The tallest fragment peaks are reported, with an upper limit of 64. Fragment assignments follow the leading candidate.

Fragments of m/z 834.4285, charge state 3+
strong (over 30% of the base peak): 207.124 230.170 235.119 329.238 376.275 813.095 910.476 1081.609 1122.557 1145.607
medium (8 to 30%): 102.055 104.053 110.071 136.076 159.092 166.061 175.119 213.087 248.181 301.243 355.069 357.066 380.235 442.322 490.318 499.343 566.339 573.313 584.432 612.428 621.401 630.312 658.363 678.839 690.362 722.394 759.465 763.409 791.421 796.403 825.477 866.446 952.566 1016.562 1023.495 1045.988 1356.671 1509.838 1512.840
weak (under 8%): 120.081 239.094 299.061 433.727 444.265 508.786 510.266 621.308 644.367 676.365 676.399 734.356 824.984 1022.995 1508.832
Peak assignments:
| m/z | ion |
|---|---|
| 102.055 | immonium E |
| 104.053 | immonium M |
| 110.071 | immonium H |
| 120.081 | immonium F |
| 175.119 | y1 |
| 230.170 | tag ion |
| 301.243 | a1 |
| 329.238 | b1 |
| 442.322 | b2 |
| 499.343 | b3 |
| 510.266 | y4 |
| 584.432 | a4 |
| 612.428 | b4 |
| 621.308 | y11-H2O(2+) |
| 630.312 | y11(2+) |
| 678.839 | y12(2+) |
| 690.362 | b10(2+) |
| 734.356 | y13-H2O(2+) |
| 759.465 | b5 |
| 763.409 | y7 |
| 796.403 | b12(2+) |
| 813.095 | precursor-CH4SO(3+) |
| 910.476 | y8 |
| 952.566 | b7-CH4SO |
| 1016.562 | b7 |
| 1081.609 | b8-CH4SO |
| 1122.557 | y10 |
| 1145.607 | b8 |
| 1356.671 | y12 |
Putative peptide: [TMT6plex]-VLGIM[Oxidation]QEEPHPDFPGVSTFR
Reliability: 0.99
Elemental formula: C110[13C]4H174N27[15N]O33S
Calculated monoisotopic mass: 2500.2623 Da
Cleavages seen: 13 of 19
Protein: Tripartite tricarboxylate transporter substrate binding protein (DQK91_02585, A0A6P1ZQS4)
Protein positions: 217-236
Taxon: Oceanidesulfovibrio marinus
Precursor neutral mass: 2500.264 Da
Residues the ladder does not order: Q6-E7, P11-D12, P14-V16, S17-F19

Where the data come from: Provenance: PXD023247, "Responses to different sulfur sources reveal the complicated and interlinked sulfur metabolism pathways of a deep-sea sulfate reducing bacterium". Source organism: Oceanidesulfovibrio marinus. Experimental condition: run type: fraction series; strain: CS1; material: cells. enzyme=trypsin. The instrument was Q Exactive Plus, and the fragmentation method was HCD.